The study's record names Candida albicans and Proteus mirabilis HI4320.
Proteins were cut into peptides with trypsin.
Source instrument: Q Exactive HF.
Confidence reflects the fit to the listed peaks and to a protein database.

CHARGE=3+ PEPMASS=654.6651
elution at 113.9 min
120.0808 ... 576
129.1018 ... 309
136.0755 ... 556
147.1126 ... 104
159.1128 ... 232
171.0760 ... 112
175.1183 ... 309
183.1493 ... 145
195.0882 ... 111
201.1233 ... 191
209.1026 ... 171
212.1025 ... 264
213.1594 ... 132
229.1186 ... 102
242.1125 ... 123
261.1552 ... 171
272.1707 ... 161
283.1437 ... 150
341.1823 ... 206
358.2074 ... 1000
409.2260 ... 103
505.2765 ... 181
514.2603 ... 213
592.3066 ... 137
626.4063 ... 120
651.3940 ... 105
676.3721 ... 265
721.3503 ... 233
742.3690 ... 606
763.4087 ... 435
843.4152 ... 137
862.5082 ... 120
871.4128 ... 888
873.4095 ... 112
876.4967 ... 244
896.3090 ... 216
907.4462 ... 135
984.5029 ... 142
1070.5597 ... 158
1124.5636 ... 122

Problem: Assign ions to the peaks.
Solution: y1 147.1126, y2 261.1552, y3 358.2074, y4 505.2765, y5 592.3066, y6 721.3503, y8 907.4462, b4 514.2603, b6 742.3690, b7 871.4128, b8 984.5029, y1-H2O 129.1018, y3-NH3 341.1823, b10-H2O 1124.5636, a7 843.4152, internal DL-CO 201.1233, internal PN 212.1025, internal DL 229.1186, F immonium 120.0808

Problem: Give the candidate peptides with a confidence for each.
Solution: IREDLDELASVESFPNK
Confidence: very strong

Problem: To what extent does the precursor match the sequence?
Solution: Computed m/z 654.6653, giving -0.4 ppm error.

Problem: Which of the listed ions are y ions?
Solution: y1, y2, y3, y4, y5, y6 and y8.

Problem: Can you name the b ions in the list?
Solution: b4, b6, b7 and b8.